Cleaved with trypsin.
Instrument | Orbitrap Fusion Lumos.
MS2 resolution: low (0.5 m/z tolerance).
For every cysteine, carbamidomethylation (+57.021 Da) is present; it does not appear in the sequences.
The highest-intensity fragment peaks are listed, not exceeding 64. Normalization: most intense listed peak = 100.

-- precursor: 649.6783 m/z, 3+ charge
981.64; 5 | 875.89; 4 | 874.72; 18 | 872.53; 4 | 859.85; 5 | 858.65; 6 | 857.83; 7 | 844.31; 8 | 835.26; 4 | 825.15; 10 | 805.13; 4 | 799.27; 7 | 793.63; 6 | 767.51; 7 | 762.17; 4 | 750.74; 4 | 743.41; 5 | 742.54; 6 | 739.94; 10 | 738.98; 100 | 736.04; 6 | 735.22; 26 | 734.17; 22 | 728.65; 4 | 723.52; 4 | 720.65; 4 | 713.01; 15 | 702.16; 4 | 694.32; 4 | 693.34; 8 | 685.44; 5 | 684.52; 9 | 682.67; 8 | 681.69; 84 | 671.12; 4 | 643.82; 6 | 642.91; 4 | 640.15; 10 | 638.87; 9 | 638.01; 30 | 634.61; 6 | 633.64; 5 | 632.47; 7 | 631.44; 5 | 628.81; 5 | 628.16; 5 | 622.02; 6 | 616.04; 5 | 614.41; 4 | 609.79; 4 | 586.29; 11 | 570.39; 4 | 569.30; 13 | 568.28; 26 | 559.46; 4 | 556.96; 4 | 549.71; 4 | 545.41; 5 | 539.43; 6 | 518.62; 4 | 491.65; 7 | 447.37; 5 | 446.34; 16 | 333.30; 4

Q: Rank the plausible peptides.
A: QAVDGDPKEITFTVLASR - high, 99%

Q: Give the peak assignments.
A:
333.30  y3
446.34  y4
545.41  y5
681.69  y12(2+)
738.98  y13(2+)
825.15  y15(2+)
874.72  y16(2+)
586.29  b6
568.28  b6-18
447.37  y4 13C
569.30  b6-18 13C